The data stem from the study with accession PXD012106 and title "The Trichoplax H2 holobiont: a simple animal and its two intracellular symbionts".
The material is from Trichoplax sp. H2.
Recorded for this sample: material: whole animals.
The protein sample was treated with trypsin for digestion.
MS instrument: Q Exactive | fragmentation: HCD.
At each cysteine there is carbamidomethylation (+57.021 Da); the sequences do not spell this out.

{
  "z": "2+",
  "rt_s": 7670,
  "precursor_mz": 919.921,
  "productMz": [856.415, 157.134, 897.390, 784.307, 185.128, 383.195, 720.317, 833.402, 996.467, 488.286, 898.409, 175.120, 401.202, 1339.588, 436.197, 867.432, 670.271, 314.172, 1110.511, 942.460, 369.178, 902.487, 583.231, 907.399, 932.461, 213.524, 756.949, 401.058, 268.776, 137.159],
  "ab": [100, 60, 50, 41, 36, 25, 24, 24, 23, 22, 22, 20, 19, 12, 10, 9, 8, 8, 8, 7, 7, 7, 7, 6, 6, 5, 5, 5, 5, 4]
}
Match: AIESVDNNVINSM(+15.99)CTR (99%)
Formula: C72H123N23O29S2 | Matched intensity: 66% | Bond coverage: 12 of 15 | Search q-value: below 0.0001 | Neutral mass: 1837.827 Da
Peak annotations: 157.134 -> a2 | 175.120 -> y1 | 185.128 -> b2 | 314.172 -> b3 | 383.195 -> b4-H2O | 401.202 -> b4 | 436.197 -> y3 | 583.231 -> y4 | 670.271 -> y5 | 720.317 -> y6-CH4SO | 784.307 -> y6 | 833.402 -> y7-CH4SO | 897.390 -> y7 | 932.461 -> y8-CH4SO | 942.460 -> b9 | 996.467 -> y8 | 1110.511 -> y9 | 1339.588 -> y11